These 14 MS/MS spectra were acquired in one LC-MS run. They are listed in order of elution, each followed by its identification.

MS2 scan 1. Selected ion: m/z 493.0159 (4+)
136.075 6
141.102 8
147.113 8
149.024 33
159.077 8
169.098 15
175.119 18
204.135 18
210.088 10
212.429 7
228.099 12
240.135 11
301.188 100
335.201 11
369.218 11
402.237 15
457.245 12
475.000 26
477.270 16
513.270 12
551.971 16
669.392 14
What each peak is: y(1) (147.113), y(2) (204.135), y(3) (301.188), y(4) (402.237), y(7) (669.392), y(7)(2+) (335.201), b(2) (159.077), b(3)-H2O (228.099), AP-CO internal (141.102), AP internal (169.098), APA internal (240.135), PAKES internal (513.270)
What it could be:
- GTSAPAKESSQKGAPAVTPGK [90%]
Backbone bonds with an ion: 6 of 20; Protein's organism: Mus musculus; Order not fixed by the main ion series: G1-T2, S3-A14, P15-V17

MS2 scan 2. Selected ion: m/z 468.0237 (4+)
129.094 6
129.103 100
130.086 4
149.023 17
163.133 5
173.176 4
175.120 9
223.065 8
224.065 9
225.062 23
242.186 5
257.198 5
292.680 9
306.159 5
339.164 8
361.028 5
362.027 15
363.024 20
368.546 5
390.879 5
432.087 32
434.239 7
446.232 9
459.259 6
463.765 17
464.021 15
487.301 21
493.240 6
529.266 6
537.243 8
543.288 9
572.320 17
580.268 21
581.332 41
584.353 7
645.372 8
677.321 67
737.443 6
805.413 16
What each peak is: y(1) (175.120), y(5) (493.240), y(6) (580.268), y(7) (677.321), y(7)(2+) (339.164), y(8) (805.413), precursor-NH3(4+) (463.765), PSPSVI internal (581.332), precursor-NH3(4+) isotope (464.021)
What it could be:
- KARPSPSVIKKPSGSSSR [90%]
Backbone bonds with an ion: 5 of 17; Protein's organism: Mus musculus; Order not fixed by the main ion series: K1-K10, G14-S17

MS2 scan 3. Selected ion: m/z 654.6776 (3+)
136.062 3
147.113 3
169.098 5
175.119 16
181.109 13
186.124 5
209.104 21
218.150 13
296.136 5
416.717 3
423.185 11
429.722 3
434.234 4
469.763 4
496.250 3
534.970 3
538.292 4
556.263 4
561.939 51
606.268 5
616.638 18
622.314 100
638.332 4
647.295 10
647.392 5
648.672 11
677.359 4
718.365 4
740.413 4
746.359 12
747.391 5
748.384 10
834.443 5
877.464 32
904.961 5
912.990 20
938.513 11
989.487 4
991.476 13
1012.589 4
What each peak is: y(1) (175.119), y(7) (740.413), y(9) (938.513), y(9)(2+) (469.763), y(17)(2+) (877.464), y(18)(2+) (912.990), b(2) (209.104), b(3) (296.136), a(2) (181.109), precursor-H2O(3+) (648.672)
What it could be:
- HASSSPESLKPTPAPGSRR [90%]
Backbone bonds with an ion: 6 of 18; Protein's organism: Mus musculus; Order not fixed by the main ion series: S4-K10, P11-T12, P13-R18

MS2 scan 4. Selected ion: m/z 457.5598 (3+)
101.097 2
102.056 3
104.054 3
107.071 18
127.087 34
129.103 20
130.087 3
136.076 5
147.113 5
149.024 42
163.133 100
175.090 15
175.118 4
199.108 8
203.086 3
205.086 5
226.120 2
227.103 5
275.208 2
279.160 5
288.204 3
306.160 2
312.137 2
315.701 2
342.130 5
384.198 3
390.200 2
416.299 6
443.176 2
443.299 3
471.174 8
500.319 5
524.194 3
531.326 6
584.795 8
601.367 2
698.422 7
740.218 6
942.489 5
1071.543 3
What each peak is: y(1) (147.113), y(2) (275.208), y(4) (443.299), y(5) (500.319), y(6) (601.367), y(7) (698.422), y(9) (942.489), y(10) (1071.543), y(11)(2+) (584.795), y(11)(3+) (390.200), b(2) (203.086), y(1)-H2O (129.103), y(1)-NH3 (130.087), a(2) (175.090), immonium E (102.056), immonium M (104.054)
What it could be:
- AMPEDEPTGPAKK [99%]
Backbone bonds with an ion: 9 of 12; Protein's organism: Mus musculus; Order not fixed by the main ion series: A1-M2, D5-E6, P10-A11

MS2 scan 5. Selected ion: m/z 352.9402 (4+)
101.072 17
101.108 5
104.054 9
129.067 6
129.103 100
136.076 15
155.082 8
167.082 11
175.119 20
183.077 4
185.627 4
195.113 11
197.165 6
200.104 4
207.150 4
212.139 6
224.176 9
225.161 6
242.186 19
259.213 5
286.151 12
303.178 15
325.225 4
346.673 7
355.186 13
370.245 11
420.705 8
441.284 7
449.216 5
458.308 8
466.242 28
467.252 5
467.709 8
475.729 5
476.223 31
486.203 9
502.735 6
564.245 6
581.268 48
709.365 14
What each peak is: y(1) (175.119), y(2) (303.178), y(3) (466.242), y(4) (581.268), y(5) (709.365), y(5)(2+) (355.186), y(6)(2+) (420.705), b(2) (242.186), b(3) (370.245), b(3)(2+) (185.627), b(4) (441.284), y(2)-NH3 (286.151), y(3)-NH3 (449.216), y(4)-NH3 (564.245), y(5)-NH3(2+) (346.673), y(7)-H2O(2+) (475.729), y(7)-NH3(2+) (476.223), b(2)-H2O (224.176), b(2)-NH3 (225.161), b(4)-H2O(2+) (212.139), a(1) (101.108), QA internal (200.104), immonium Q (101.072), immonium M (104.054), immonium Y (136.076)
What it could be:
- KLQAQMKDYQR [99%]
Backbone bonds with an ion: 9 of 10; Protein's organism: Mus musculus; Order not fixed by the main ion series: K1-L2

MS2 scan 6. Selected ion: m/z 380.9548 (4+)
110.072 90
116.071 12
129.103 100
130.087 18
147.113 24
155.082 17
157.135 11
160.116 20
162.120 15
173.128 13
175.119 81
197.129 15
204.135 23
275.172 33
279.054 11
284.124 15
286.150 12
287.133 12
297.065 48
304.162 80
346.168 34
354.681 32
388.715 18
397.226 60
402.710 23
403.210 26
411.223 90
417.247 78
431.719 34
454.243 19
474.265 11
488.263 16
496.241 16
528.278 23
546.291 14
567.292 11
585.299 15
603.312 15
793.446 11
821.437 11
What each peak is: y(1) (175.119), y(2) (304.162), y(3) (417.247), y(4) (546.291), y(5) (603.312), b(6)(2+) (354.681), b(7) (821.437), b(7)(2+) (411.223), b(9)(2+) (488.263), y(2)-H2O (286.150), y(2)-NH3 (287.133), y(4)-H2O (528.278), y(5)-H2O (585.299), b(6)-NH3(2+) (346.168), b(7)-NH3(2+) (402.710), a(7) (793.446), PG internal (155.082), PGE internal (284.124), immonium H (110.072)
What it could be:
- GRKDHNIPGELER [99%]
Backbone bonds with an ion: 7 of 12; Protein's organism: Mus musculus; Order not fixed by the main ion series: G1-N6

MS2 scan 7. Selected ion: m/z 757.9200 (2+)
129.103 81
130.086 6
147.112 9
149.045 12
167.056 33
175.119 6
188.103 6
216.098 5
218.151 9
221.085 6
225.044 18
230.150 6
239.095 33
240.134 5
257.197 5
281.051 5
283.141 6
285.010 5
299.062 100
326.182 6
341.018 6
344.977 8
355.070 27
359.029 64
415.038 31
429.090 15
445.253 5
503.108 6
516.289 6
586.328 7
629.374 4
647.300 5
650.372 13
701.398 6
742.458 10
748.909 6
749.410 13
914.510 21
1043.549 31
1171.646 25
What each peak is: y(1) (175.119), y(4) (445.253), y(5) (516.289), y(6) (629.374), y(7) (742.458), y(9) (914.510), y(10) (1043.549), y(11) (1171.646), y(11)(2+) (586.328), y(12)(2+) (650.372), b(2) (216.098), b(3)-H2O (326.182), a(2) (188.103), precursor-H2O(2+) (748.909), precursor-NH3(2+) (749.410)
What it could be:
- NTKKEGDLLAAQAR [99%]
Backbone bonds with an ion: 9 of 13; Protein's organism: Mus musculus; Order not fixed by the main ion series: N1-T2, G6-D7, A11-A13

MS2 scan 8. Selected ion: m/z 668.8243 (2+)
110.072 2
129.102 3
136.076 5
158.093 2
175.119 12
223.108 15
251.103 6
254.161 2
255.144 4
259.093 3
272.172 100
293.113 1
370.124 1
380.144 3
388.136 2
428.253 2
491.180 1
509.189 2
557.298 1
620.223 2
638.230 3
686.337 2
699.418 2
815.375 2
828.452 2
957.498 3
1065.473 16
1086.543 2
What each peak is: y(1) (175.119), y(2) (272.172), y(6) (699.418), y(7) (828.452), y(8) (957.498), y(9) (1086.543), b(2) (251.103), b(3) (380.144), b(4) (509.189), b(5) (638.230), b(9) (1065.473), y(1)-NH3 (158.093), y(2)-H2O (254.161), y(2)-NH3 (255.144), b(4)-H2O (491.180), b(5)-H2O (620.223), a(2) (223.108), EE internal (259.093), YE internal (293.113), EEE-H2O internal (370.124), EEE internal (388.136), LAKD internal (428.253), immonium Y (136.076)
What it could be:
- SYEEELAKDPR [99%]
Backbone bonds with an ion: 6 of 10; Protein's organism: Escherichia coli; Order not fixed by the main ion series: S1-Y2, L6-D9

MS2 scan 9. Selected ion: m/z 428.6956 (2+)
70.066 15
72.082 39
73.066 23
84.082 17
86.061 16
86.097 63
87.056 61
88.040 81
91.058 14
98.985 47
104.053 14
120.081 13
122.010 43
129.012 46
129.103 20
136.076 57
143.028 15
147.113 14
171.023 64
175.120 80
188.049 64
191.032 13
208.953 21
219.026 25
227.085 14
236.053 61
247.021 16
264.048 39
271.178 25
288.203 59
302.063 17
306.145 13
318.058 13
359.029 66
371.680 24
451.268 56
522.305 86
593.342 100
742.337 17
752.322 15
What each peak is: y(1) (175.120), y(2) (288.203), y(3) (451.268), y(4) (522.305), y(5) (593.342), y(6) (742.337), b(2) (264.048), y(2)-NH3 (271.178), b(2)-NH3 (247.021), b(3)-NH3 (318.058), a(1) (87.056), a(2) (236.053), AAY internal (306.145), immonium L/I (86.097), immonium Y (136.076)
What it could be:
- NC[Methylthio]AAYLR [99%]
Backbone bonds with an ion: 6 of 6; Protein's organism: Mus musculus; Order not fixed by the main ion series: none

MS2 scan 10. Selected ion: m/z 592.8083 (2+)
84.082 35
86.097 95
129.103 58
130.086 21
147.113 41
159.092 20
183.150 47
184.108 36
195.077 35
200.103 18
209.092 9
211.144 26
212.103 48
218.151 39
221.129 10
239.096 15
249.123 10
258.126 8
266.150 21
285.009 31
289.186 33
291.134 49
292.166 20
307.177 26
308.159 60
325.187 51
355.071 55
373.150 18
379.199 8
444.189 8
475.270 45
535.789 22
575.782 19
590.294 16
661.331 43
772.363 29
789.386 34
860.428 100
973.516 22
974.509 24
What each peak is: y(1) (147.113), y(8) (860.428), y(9) (973.516), b(3) (212.103), b(4) (325.187), y(1)-H2O (129.103), y(1)-NH3 (130.086), b(4)-H2O (307.177), a(3) (184.108), immonium K-NH3 (84.082), immonium L/I (86.097)
What it could be:
- GPGLGNREAEGK [90%]
Backbone bonds with an ion: 3 of 11; Protein's organism: Mus musculus; Order not fixed by the main ion series: G1-G3, G5-G11

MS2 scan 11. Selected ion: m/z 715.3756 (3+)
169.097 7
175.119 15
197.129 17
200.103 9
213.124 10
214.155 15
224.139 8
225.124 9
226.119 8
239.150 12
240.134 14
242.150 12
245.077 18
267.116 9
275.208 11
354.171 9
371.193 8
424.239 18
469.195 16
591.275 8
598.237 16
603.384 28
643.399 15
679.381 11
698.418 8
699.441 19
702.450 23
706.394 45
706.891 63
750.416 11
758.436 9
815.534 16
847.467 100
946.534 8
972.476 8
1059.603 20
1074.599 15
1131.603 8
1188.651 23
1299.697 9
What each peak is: y(1) (175.119), y(5) (679.381), y(6) (750.416), y(7) (847.467), y(7)(2+) (424.239), y(8) (946.534), y(10) (1074.599), y(12) (1299.697), b(2)-H2O (239.150), b(2)-NH3 (240.134), b(11)-NH3(2+) (591.275)
What it could be:
- QKDDEKTPQGAVPAYLLDR [90%]
Backbone bonds with an ion: 7 of 18; Protein's organism: Mus musculus; Order not fixed by the main ion series: Q1-T7, P8-Q9, G10-A11, Y15-D18
Looks chimeric with: QLEDELVSLQKK [z=2] - b(2) (242.150), y(2) (275.208), b(3) (371.193), y(5) (603.384), y(6) (702.450), y(7) (815.534), y(9) (1059.603), y(10) (1188.651)

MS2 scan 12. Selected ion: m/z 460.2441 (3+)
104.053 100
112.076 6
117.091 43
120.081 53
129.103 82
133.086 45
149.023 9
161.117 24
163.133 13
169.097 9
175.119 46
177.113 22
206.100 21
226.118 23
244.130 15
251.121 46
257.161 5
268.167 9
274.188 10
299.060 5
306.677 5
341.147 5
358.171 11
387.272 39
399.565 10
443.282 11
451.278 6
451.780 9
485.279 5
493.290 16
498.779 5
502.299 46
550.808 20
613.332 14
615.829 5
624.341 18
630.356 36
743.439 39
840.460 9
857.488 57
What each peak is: y(1) (175.119), y(2) (274.188), y(3) (387.272), y(4) (502.299), y(5) (630.356), y(6) (743.439), y(7) (857.488), y(8)(2+) (493.290), y(9)(2+) (550.808), y(10)(2+) (624.341), y(2)-NH3 (257.161), y(5)-NH3 (613.332), y(5)-H2O(2+) (306.677), y(7)-NH3 (840.460), y(10)-NH3(2+) (615.829), a(2) (251.121), DK internal (244.130), DKN internal (358.171), immonium M (104.053), immonium F (120.081)
What it could be:
- MFDKNLQDLVR [99%]
Backbone bonds with an ion: 10 of 10; Protein's organism: Mus musculus; Order not fixed by the main ion series: none

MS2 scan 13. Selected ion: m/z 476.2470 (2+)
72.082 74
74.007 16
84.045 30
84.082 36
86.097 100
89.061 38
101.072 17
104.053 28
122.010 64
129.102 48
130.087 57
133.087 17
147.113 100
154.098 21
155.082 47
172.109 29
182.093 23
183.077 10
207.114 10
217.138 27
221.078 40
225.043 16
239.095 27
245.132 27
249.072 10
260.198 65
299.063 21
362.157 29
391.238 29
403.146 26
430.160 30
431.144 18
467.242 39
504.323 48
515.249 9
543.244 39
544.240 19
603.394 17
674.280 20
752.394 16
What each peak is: y(1) (147.113), y(2) (260.198), y(3) (391.238), y(4) (504.323), y(5) (603.394), y(6) (752.394), y(1)-H2O (129.102), y(1)-NH3 (130.087), b(2)-H2O (182.093), b(2)-NH3 (183.077), b(4)-H2O (430.160), b(4)-NH3 (431.144), b(5)-H2O (543.244), b(6)-H2O (674.280), a(1) (101.072), a(2) (172.109), precursor-H2O(2+) (467.242), LM-CO internal (217.138), C[Methylthio]V-CO internal (221.078), LM internal (245.132), C[Methylthio]V internal (249.072), C[Methylthio]VL internal (362.157), immonium V (72.082), immonium Q-NH3 (84.045), immonium K-NH3 (84.082), immonium L/I (86.097), immonium M (104.053)
What it could be:
- QAC[Methylthio]VLMIK [99%]
Backbone bonds with an ion: 6 of 7; Protein's organism: Mus musculus; Order not fixed by the main ion series: Q1-A2

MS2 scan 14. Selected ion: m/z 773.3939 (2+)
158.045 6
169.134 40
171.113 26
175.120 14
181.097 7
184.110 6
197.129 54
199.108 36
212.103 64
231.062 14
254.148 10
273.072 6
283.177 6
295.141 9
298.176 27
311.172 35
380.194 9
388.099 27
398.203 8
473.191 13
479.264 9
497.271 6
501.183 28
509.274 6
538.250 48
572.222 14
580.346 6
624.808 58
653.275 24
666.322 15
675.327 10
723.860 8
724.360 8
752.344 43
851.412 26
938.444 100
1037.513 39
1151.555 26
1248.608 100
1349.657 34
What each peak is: y(1) (175.120), y(4) (538.250), y(5) (653.275), y(6) (752.344), y(7) (851.412), y(8) (938.444), y(9) (1037.513), y(10) (1151.555), y(11) (1248.608), y(11)(2+) (624.808), y(12) (1349.657), y(12)(2+) (675.327), y(13)(2+) (723.860), b(2) (197.129), b(3) (298.176), b(5) (509.274), y(12)-H2O(2+) (666.322), a(2) (169.134), PT-CO internal (171.113), PT-H2O internal (181.097), PN-CO internal (184.110), PT internal (199.108), PN internal (212.103), PNV internal (311.172), PNVS internal (398.203), PNVSV internal (497.271), y(13)(2+) isotope (724.360)
What it could be:
- VPTPNVSVVDLTC[Methylthio]R [99%]
Backbone bonds with an ion: 11 of 13; Order not fixed by the main ion series: L11-C13

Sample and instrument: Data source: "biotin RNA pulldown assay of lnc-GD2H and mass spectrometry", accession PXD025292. This one is from Mus musculus. Recorded for this sample: strain: C2C12; material: myoblast cell protein extract; treatment: biotinylated lnc-GD2H RNA pulldown; extract: streptavidin RNA pulldown, excised gel band. The digest was prepared with trypsin. Measurements were performed with Q Exactive as the instrument.